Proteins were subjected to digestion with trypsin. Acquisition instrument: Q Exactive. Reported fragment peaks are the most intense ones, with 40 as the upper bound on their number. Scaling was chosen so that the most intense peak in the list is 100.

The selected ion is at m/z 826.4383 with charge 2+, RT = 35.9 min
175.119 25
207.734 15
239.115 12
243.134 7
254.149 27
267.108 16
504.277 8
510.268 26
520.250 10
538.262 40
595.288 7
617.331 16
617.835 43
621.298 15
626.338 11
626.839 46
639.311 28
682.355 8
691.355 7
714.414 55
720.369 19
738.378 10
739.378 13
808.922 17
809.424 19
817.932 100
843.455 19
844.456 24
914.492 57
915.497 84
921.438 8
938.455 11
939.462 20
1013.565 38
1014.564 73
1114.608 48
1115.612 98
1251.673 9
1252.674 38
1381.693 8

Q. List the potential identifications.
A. GTLEHTVAEPITVER, 0.99

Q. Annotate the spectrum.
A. {"y1": 175.119, "internal HT": 239.115, "internal LE": 243.134, "b3-H2O": 254.149, "internal EH": 267.108, "y4": 504.277, "a5": 510.268, "b5-H2O": 520.250, "b5": 538.262, "y11-H2O++": 617.331, "b6-H2O": 621.298, "y11++": 626.338, "b6": 639.311, "y12-NH3++": 682.355, "y6": 714.414, "b7-H2O": 720.369, "b7": 738.378, "b14++": 739.378, "b8": 809.424, "prec-NH3++": 817.932, "y7": 843.455, "y8": 914.492, "b9": 938.455, "y9": 1013.565, "y10": 1114.608, "y11": 1251.673}

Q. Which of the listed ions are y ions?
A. y1, y4, y6, y7, y8, y9, y10 and y11.

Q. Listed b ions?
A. b5, b6, b7, b8, b9 and b14.